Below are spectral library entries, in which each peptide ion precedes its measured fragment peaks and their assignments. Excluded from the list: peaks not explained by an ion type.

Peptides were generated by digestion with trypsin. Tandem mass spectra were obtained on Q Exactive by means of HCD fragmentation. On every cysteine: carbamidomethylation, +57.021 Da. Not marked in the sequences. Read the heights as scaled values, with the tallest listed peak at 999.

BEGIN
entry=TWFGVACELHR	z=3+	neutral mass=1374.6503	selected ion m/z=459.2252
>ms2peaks
205.097(301) int. FG
223.156(66) int. LH-CO
228.134(146) int. GVA
232.076(63) int. AC
251.150(88) int. LH
260.140(695) a2+
288.134(239) b2+
295.152(98) y2-NH3+
304.167(107) int. FGV
312.179(227) y2+
349.159(30) y5-NH3++
357.671(115) y5++
361.118(77) int. ACE
393.190(129) y6++
403.166(53) int. CEL
408.238(27) y3-NH3+
425.266(280) y3+
536.295(62) y4-H2O+
554.304(365) y4+
697.315(72) y5-NH3+
714.336(548) y5+
767.363(24) y6-H2O+
768.349(81) y6-NH3+
785.372(999) y6+
884.449(138) y7+
941.469(281) y8+
END
How sure: almost certain, 99%

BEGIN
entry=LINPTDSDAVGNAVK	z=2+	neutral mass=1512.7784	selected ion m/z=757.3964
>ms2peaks
199.108(67) int. PT
199.181(999) a2+
212.104(60) int. NP
217.083(40) int. TD
227.176(405) b2+
228.135(165) int. IN
243.110(160) int. GNA
246.182(59) y2+
285.156(319) int. NAV
296.126(71) int. PTD-H2O
314.136(148) int. PTD
317.219(70) y3+
341.218(62) b3+
342.179(121) int. AVGN
389.130(41) int. DSDA
488.283(595) y5+
516.195(144) int. PTDSD
587.355(134) y6+
658.388(308) y7+
773.416(131) y8+
860.448(250) y9+
975.484(360) y10+
1076.521(310) y11+
1173.566(438) y12+
1287.626(66) y13+
END
How sure: almost certain, 99%

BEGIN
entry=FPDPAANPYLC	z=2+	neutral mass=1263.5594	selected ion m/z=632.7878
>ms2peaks
217.136(112) a2+
240.135(189) int. PAA
245.129(38) b2+
284.124(51) int. DPA
292.133(483) y2+
354.178(307) int. PAAN
360.156(113) b3+
374.207(114) int. PYL
375.167(48) int. NPY
381.179(82) int. PDPA
528.245(142) b5+
552.252(53) y4+
566.255(176) int. PDPAAN
571.288(46) a6+
599.285(196) b6+
685.331(82) a7+
696.294(348) b7-NH3+
713.327(999) b7+
810.383(42) b8+
END
How sure: almost certain, 98%

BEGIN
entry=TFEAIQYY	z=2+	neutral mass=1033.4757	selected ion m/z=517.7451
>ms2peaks
182.082(657) y1+
221.129(999) a2+
231.114(68) b2-H2O+
249.124(687) b2+
345.148(187) y2+
348.156(275) int. FEA
360.156(195) b3-H2O+
378.167(436) b3+
449.204(454) b4+
455.192(59) y3-H2O+
END
How sure: almost certain, 98%